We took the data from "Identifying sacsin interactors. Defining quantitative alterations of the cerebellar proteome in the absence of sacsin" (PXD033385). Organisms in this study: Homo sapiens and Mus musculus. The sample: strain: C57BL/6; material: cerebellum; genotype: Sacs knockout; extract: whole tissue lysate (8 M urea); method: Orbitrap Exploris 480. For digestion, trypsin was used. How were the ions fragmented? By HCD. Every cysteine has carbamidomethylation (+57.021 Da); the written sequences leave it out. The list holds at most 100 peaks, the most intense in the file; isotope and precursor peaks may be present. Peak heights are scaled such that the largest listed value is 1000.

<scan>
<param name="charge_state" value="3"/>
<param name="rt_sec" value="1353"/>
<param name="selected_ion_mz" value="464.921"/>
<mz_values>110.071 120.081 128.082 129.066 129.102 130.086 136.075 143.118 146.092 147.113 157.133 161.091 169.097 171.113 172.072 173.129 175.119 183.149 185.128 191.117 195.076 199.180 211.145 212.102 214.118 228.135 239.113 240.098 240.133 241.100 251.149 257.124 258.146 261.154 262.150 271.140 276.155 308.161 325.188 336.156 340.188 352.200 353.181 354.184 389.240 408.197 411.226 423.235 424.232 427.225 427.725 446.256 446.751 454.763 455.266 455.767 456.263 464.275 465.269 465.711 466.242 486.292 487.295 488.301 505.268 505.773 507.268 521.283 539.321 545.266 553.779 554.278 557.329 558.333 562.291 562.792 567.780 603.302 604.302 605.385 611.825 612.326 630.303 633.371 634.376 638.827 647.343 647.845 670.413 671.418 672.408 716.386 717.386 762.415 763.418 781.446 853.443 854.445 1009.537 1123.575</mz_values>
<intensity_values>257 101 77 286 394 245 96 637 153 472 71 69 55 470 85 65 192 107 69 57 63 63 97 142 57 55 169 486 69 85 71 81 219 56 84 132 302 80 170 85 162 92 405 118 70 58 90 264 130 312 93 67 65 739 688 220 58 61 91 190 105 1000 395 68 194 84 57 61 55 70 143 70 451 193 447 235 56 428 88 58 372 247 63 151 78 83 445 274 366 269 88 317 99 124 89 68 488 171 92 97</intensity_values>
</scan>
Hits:
#1 VAVNGVHLHYQR, probability 0.99
Modified residues: none
Calculated mass: 1391.7422 Da
Protein: Serine hydrolase BPHL (Bphl, Q8R164)
Protein's organism: Mus musculus
Observed mass: 1391.741 Da
Stretches of unproven order: G5-V6, H9-Q11
Assignments: y1 at 175.119 | y4 at 603.302 | y5 at 716.386 | y6 at 853.443 | y6 2+ at 427.225 | y8 at 1009.537 | y8 2+ at 505.268 | y9 at 1123.575 | y9 2+ at 562.291 | y10 2+ at 611.825 | y11 2+ at 647.343 | b2 at 171.113 | y9-NH3 2+ at 553.779 | y11-NH3 2+ at 638.827 | b5-H2O at 423.235 | a2 at 143.118 | internal VNG at 271.140 | internal NGVH at 408.197 | imm(H) at 110.071 | imm(Y) at 136.075 | y6 2+ 13C at 427.725 | y8 2+ 13C at 505.773 | y9-NH3 2+ 13C at 554.278 | y9 2+ 13C at 562.792 | y4 13C at 604.302 | y10 2+ 13C at 612.326 | y11 2+ 13C at 647.845 | y5 13C at 717.386 | y6 13C at 854.445
Likely interfering peptide: QQLAPLEK, charge 2, m/z 463.77; its peaks: y1 at 147.113 | b2 at 257.124 | y2 at 276.155 | y3 at 389.240 | y4 at 486.292 | y5 at 557.329 | y6 at 670.413